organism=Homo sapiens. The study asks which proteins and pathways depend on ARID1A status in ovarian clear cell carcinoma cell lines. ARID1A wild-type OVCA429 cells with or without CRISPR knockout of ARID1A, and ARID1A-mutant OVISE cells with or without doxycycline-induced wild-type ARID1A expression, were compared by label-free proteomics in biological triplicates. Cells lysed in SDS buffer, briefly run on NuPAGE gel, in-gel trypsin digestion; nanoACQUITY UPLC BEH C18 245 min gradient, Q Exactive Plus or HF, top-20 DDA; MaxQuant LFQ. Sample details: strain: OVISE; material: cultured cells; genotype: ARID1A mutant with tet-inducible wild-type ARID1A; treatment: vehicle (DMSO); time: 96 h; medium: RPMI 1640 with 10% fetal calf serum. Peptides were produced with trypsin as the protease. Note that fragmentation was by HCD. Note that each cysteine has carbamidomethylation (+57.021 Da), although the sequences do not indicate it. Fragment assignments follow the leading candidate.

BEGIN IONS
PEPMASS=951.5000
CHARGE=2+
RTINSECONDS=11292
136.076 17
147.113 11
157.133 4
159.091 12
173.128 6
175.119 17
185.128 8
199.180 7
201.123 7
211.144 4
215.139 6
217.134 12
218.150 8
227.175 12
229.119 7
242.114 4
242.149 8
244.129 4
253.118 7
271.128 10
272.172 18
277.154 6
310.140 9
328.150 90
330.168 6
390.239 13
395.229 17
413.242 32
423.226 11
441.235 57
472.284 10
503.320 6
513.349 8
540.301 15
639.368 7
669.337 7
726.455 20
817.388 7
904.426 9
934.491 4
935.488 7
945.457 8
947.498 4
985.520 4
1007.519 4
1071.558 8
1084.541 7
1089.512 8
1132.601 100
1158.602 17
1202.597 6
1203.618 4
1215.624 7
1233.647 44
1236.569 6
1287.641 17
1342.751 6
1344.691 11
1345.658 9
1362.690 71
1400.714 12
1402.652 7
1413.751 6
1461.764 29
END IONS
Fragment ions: 175.119 (y1 +R), 272.172 (y2 +P), 472.284 (y4 +SL), 934.491 (y8), 1132.601 (y10 +PT), 1233.647 (y11 +T), 1362.690 (y12 +E), 1461.764 (y13 +V), 271.128 (b2 +(ac)-LD), 328.150 (b3 +G), 441.235 (b4 +L), 540.301 (b5 +V), 669.337 (b6 +E), 1215.624 (y11-H2O), 1344.691 (y12-H2O), 1345.658 (y12-NH3), 253.118 (b2-H2O), 310.140 (b3-H2O), 423.226 (b4-H2O), 1007.519 (b10-H2O), 413.242 (a4), 173.128 (internal SL-CO), 201.123 (internal SL), 211.144 (internal LP), 229.119 (internal VE), 277.154 (internal YI), 330.168 (internal VET), 136.076 (immonium Y)
Call: (ac)-LDGLVETPTGYIESLPR - 99%
Formula: C85H136N20O29
Monoisotopic mass: 1900.9782 Da
Precursor error: +3.8 ppm
Cleavages seen: 10 of 16
Source protein: Nucleosome assembly protein 1-like 1 (NAP1L1, P55209)
Species: Homo sapiens
Precursor neutral mass: 1900.985 Da
Order not fixed by the main ion series: L1-D2, P8-T9, G10-E13, S14-L15